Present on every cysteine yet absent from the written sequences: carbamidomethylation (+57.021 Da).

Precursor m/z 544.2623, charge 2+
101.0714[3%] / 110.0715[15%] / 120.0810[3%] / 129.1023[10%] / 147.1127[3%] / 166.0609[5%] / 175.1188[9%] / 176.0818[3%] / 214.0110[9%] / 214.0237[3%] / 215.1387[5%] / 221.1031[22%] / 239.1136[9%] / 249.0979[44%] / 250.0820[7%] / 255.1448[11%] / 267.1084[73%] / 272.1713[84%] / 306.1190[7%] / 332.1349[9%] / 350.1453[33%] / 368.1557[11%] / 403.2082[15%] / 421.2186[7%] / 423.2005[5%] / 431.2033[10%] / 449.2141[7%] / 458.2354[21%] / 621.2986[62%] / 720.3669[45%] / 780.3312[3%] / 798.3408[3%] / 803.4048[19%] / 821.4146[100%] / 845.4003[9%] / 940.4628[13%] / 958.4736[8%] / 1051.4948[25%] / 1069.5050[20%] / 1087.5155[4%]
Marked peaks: 175.1188 is y1, 272.1713 is y2, 458.2354 is y4, 621.2986 is y5, 720.3669 is y6, 821.4146 is y7, 958.4736 is y8, 267.1084 is b2, 368.1557 is b3, 255.1448 is y2-NH3, 803.4048 is y7-H2O, 940.4628 is y8-H2O, 249.0979 is b2-H2O, 350.1453 is b3-H2O, 449.2141 is b4-H2O, 798.3408 is b7-H2O, 239.1136 is a2, 1087.5155 is parent, 110.0715 is Imm-H
Call: EHTVYGEPR
How sure: 0.99
Modifications: none; Elemental formula: C47H70N14O16; Calculated mass: 1086.5094 Da; Bond coverage: 7 of 8; Source protein: Melanoma-associated antigen 4 (MAGEA4, P43358); Observed mass: 1086.510 Da; Residues whose order the peaks leave open: G6-E7

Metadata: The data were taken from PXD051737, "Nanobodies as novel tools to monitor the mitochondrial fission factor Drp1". Sample from Homo sapiens. Experimental condition: strain: U2OS; material: cell lysate pull-down (bound fraction); extract: nanotrap immunoprecipitation. The protein sample was treated with trypsin for digestion. Acquisition was done on Q Exactive HF. Multiply charged fragments may be listed at their singly charged m/z, since the data were charge-deconvoluted.